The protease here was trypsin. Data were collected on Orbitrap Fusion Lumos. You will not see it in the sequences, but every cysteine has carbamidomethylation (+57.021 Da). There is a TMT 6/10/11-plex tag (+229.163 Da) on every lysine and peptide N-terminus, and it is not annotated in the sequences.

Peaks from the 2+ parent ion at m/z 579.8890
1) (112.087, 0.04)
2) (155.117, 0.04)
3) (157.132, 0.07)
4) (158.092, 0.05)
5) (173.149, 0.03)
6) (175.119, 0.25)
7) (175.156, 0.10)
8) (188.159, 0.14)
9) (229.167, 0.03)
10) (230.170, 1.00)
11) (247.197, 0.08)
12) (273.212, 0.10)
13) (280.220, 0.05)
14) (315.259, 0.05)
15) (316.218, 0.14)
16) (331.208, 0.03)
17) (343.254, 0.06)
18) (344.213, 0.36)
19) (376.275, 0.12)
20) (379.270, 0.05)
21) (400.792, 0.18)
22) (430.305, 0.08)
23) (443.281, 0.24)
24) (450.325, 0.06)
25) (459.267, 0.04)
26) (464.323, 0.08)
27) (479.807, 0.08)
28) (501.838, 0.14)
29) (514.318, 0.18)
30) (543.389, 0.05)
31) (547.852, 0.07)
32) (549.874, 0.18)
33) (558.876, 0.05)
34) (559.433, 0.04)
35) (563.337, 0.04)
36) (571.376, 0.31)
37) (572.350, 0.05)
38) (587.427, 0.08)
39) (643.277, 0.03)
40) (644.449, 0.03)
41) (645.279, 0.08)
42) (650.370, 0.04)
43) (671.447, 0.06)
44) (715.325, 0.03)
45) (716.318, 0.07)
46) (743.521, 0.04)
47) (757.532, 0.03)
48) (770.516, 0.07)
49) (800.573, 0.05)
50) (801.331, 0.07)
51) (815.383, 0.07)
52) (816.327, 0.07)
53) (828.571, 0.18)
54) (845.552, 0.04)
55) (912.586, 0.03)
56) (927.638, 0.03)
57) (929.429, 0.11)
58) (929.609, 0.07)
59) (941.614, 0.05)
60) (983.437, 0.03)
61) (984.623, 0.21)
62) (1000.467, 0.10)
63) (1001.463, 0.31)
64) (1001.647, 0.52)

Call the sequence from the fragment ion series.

The precursor ion at m/z 579.8890 carries charge 2+, so its neutral mass is 1157.763 Da.

y ions in order from the C-terminus, measured from water plus a proton (19.018):
y1 175.119: +156.101 = R
y? 331.208: +156.089 = a gap that may be R, or G + V (this step gives no order)
y? 459.267: +128.059 = a gap that may be Q, or A + G (this step gives no order)
y? 572.350: +113.083 = L/I
The last y ion falls 586.42 short of MH+, which corresponds to K(+229.16) with the terminal +229.16

In the b series, reading runs from the N-terminus and begins at a proton (1.007):
b1 587.427: +586.420 = K(+229.16) with the terminal +229.16
b3 757.532: +170.105 = a gap that may be A + V, or G + L/I (this step gives no order)
b4 828.571: +71.039 = A
b5 927.638: +99.067 = V
Step from the final b ion to the whole peptide (MH+ - H2O): 213.12 = a gap that may be G + R, or N + V (this step gives no order)

Given the precursor mass, the b ion at 757.532 and the y ion at 459.267 break bonds that are 57.02 apart: G
Given the precursor mass, the b ion at 927.638 and the y ion at 175.119 break bonds that are 57.02 apart: G

Matched peptide: KIGAVGR. Calculated mass: 1157.765 Da. Note that the steps do not separate L from I.

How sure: probable, 95%
Fragment assignments:
| m/z | ion |
|---|---|
| 112.087 | imm(R-NH3) |
| 158.092 | y1-NH3+ |
| 175.119 | y1+ |
| 230.170 | intact tag |
| 331.208 | y3+ |
| 459.267 | y5+ |
| 464.323 | b5++ |
| 559.433 | a1+ |
| 571.376 | precursor-NH3++ |
| 572.350 | y6+ |
| 587.427 | b1+ |
| 757.532 | b3+ |
| 800.573 | a4+ |
| 828.571 | b4+ |
| 927.638 | b5+ |